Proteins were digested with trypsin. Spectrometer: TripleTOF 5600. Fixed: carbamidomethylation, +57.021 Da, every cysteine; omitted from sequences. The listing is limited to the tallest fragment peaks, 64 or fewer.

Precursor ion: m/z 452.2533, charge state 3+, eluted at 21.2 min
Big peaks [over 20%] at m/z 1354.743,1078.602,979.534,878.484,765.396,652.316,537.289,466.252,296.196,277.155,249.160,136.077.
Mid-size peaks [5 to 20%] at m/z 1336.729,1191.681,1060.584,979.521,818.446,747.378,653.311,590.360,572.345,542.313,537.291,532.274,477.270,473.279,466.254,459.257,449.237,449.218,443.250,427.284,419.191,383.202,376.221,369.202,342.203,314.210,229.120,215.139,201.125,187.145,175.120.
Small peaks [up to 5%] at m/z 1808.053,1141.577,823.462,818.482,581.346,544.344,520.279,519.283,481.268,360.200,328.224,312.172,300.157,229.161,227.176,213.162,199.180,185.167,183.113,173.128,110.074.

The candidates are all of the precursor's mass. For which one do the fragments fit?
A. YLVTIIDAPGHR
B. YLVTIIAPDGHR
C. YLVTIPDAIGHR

Answer: A
Totals of matched b and y ions: 17 for A, 14 for B and 13 for C.

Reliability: 99%
Peaks accounted for:
| m/z | ion |
|---|---|
| 249.160 | a2 |
| 652.316 | y6 |
| 765.396 | y7 |
| 466.252 | y4 |
| 1354.743 | p |
| 1078.602 | y10 |
| 537.289 | y5 |
| 277.155 | b2 |
| 878.484 | y8 |
| 136.077 | Y immonium |
| 296.196 | internal LVT-H2O |
| 979.534 | y9 |
| 369.202 | y3 |
| 187.145 | internal TI-CO |
| 572.345 | b5-H2O |
| 201.125 | internal VT |
| 215.139 | internal TI |
| 314.210 | internal LVT |
| 1191.681 | y11 |
| 459.257 | b4-H2O |
| 175.120 | y1 |
| 376.221 | b3 |
| 383.202 | y7++ |
| 590.360 | b5 |
| 477.270 | b4 |
| 342.203 | internal IID |
| 449.218 | y4-NH3 |
| 229.120 | internal ID |
| 1060.584 | y10-H2O |
| 747.378 | y7-H2O |
| 443.250 | internal TIID |
| 227.176 | internal II |
| 199.180 | internal II-CO |
| 183.113 | internal VT-H2O |
| 213.162 | internal LV |
| 818.482 | b7 |
| 173.128 | internal VT-CO |
| 328.224 | internal TII |
| 312.172 | y2 |
| 481.268 | y9-H2O++ |
| 185.167 | internal LV-CO |
| 300.157 | internal IDA |